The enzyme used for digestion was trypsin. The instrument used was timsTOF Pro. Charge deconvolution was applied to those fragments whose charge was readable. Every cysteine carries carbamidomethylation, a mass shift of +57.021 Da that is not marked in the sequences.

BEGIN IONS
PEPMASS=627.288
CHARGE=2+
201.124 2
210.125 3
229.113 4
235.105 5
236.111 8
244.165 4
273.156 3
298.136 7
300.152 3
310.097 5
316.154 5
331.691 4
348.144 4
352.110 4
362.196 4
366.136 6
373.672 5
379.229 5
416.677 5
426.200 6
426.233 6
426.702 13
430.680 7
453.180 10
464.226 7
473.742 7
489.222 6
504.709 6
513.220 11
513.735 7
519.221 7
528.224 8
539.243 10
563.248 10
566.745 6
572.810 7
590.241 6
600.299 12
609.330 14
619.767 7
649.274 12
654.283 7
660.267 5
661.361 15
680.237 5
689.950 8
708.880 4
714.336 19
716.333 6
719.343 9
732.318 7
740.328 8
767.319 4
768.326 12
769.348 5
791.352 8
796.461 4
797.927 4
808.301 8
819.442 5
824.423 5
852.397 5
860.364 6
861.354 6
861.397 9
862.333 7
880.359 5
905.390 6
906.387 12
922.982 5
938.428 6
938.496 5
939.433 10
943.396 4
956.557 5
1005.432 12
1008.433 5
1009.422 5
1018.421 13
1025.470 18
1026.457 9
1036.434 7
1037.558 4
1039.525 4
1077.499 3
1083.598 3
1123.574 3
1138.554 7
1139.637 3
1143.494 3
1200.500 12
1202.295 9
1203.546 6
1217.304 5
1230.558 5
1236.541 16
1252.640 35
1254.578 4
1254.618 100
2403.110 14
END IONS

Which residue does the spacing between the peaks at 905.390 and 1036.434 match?
Spacing 131.044 -> methionine (M), residue mass 131.040.

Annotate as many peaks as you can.
714.336 y6, 1025.470 y9, 1018.421 b9-H2O, 768.326 b7, 600.299 y5, 1036.434 b9, 654.283 b6, 1138.554 y10, 298.136 b3-H2O, 938.428 y8, 426.200 y7 2+, 905.390 b8, 1008.433 y9-NH3, 316.154 b3, 201.124 a2

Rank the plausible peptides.
1) DLSSHNNHMAK: confident, 99%